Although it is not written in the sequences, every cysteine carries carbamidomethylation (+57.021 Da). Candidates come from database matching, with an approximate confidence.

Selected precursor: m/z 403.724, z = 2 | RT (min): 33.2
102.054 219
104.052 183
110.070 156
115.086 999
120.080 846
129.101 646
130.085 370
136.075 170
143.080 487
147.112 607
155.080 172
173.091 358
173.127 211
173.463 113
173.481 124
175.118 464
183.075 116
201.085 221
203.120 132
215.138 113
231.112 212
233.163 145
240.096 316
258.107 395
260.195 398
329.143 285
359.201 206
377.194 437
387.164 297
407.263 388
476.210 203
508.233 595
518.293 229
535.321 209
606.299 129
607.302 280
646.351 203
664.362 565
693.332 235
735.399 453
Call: AAEQFIK
Assignment confidence: 0.99
Ion assignments:
102.05 imm(E)
115.09 a2
120.08 imm(F)
129.10 y1-H2O
130.09 y1-NH3
143.08 b2
147.11 y1
173.09 internal-AE-CO
183.08 internal-AE-H2O
201.09 internal-AE
240.10 internal-EQ-H2O
258.11 internal-EQ
260.20 y2
329.14 internal-AEQ
359.20 y6-H2O++
407.26 y3
476.21 internal-AEQF
518.29 y4-NH3
535.32 y4
646.35 y5-H2O
664.36 y5
735.40 y6

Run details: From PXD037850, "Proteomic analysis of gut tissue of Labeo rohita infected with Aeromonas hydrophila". The sample comes from Labeo rohita. Sample conditions: material: intestine tissue; treatment: vehicle (PBS injection); time: 48 hours post infection. Protease: trypsin. The measurements used Orbitrap Fusion as the mass spectrometer and HCD for fragmentation.